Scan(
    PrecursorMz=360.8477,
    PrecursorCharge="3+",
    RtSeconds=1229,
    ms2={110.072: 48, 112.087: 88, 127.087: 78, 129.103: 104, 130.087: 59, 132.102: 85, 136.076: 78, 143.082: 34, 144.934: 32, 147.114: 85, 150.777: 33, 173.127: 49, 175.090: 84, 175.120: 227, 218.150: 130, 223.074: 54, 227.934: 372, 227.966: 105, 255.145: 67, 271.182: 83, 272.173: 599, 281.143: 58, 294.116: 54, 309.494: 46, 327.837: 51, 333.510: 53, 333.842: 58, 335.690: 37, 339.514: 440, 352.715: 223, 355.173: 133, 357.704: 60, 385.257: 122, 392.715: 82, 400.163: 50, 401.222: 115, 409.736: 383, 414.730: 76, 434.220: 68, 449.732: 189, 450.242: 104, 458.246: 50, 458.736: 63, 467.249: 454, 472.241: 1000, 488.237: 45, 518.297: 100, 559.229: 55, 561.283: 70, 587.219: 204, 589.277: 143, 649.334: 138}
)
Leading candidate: M[+15.9949]DNYRIPR, firm
Chemical formula: C45H73N15O14S; Share of listed intensity explained: 43%; Cleavages seen: 7 of 7; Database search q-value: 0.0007; Measured neutral mass: 1079.521 Da
Fragment annotation: 175.120 = y1, 272.173 = y2, 385.257 = y3, 271.182 = y4(2+), 352.715 = y5(2+), 409.736 = y6(2+), 467.249 = y7(2+), 255.145 = y2-NH3, 401.222 = y6-NH3(2+), 458.246 = y7-H2O(2+), 458.736 = y7-NH3(2+), 339.514 = prec-CH4SO(3+), 355.173 = prec-NH3(3+), 112.087 = imm(R-NH3), 136.076 = imm(Y)

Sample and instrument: Species in the dataset: Mus musculus and Heterocephalus glaber. Sample details: extract: in-gel tryptic digest. Protease for the digest: trypsin. The peptide ions were fragmented by HCD; the mass spectrometer was Orbitrap Exploris 480.